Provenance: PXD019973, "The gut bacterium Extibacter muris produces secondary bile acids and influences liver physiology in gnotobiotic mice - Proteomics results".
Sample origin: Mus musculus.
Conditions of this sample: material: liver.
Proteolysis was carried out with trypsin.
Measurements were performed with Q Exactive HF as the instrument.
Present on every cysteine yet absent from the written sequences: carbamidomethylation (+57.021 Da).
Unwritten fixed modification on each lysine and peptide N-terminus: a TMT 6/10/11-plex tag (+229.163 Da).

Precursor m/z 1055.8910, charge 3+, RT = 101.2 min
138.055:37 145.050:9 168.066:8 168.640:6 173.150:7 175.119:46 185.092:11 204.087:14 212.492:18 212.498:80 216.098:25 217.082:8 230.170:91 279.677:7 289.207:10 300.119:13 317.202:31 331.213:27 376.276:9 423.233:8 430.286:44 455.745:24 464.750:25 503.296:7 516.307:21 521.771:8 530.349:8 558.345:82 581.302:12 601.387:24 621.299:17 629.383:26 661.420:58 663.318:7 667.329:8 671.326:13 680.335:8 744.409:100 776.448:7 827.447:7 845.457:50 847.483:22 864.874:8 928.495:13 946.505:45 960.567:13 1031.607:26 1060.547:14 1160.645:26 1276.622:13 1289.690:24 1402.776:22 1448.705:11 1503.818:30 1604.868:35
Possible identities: {"SLQADTTNTDTALTTLEEALADKER": 0.99}
PTMs: only the fixed ones | Elemental formula: C127[13C]8H227N33[15N]2O51 | Theoretical neutral mass: 3164.6454 Da | Precursor error: +1.8 ppm | Matched intensity: 72% | Bond coverage: 21 of 24 | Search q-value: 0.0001 | Protein: ELKS/Rab6-interacting/CAST family member 1 (Erc1, Q99MI1) | Residues: 603-627 | Organism: Mus musculus | Precursor neutral mass: 3164.651 Da | Order not fixed by the main ion series: T9-D10, T11-A12, K23-E24
Fragment ions: 175.12 is y1, 661.42 is y3, 331.21 is y3²⁺, 776.45 is y4, 847.48 is y5, 960.57 is y6, 1031.61 is y7, 516.31 is y7²⁺, 1160.65 is y8, 1289.69 is y9, 1402.78 is y10, 1503.82 is y11, 1604.87 is y12, 317.20 is b1, 430.29 is b2, 558.35 is b3, 629.38 is b4, 744.41 is b5, 845.46 is b6, 946.51 is b7, 1060.55 is b8, 1276.62 is b10, 1448.71 is b12, 827.45 is b6-H2O, 928.50 is b7-H2O, 289.21 is a1, 530.35 is a3, 601.39 is a4, 216.10 is internal TN, 217.08 is internal DT, 230.17 is intact tag